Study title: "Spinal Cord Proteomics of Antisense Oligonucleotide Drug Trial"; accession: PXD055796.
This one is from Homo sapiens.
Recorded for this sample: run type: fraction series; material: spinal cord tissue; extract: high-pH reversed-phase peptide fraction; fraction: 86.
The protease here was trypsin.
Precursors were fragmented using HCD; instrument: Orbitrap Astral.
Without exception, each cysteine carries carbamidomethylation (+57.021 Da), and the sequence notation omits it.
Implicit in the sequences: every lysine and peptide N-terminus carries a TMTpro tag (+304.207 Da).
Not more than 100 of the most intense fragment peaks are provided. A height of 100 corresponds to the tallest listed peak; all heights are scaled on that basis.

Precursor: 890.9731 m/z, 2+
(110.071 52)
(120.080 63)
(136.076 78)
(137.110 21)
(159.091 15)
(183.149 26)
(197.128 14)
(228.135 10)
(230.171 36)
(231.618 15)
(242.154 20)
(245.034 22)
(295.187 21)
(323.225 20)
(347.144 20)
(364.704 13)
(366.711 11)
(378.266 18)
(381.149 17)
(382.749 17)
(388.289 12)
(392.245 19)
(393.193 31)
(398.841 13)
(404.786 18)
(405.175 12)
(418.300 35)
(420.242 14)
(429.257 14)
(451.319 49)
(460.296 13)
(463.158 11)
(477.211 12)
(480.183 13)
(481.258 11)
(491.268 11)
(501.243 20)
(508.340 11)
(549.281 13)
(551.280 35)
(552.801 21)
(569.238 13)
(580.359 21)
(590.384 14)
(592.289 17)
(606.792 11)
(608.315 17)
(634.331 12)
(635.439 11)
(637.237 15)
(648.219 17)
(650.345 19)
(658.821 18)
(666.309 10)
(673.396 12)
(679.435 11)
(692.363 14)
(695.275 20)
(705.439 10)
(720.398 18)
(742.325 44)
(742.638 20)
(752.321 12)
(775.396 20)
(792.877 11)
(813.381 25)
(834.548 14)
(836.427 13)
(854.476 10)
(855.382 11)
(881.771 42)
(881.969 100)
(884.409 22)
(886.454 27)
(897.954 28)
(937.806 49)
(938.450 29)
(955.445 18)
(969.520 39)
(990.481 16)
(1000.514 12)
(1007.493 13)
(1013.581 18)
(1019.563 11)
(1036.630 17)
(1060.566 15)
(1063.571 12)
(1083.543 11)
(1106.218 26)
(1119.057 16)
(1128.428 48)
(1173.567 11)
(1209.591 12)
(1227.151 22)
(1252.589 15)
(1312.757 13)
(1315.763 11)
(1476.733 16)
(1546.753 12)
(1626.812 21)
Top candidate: MDDFAAFVEK, probability 90%
PTMs: only the fixed ones
Intensity explained: 17%
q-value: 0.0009
Taxon: Homo sapiens
Observed mass: 1779.932 Da
Peptide ends: one end was not made by the enzyme
Peak labels:
- imm(F), 120.08
- y1+, 451.32
- b2+, 551.28
- y2+, 580.36
- b3+, 666.31
- y3+, 679.44
- b4+, 813.38
- p-H2O++, 881.97
- b5+, 884.41
- b6+, 955.45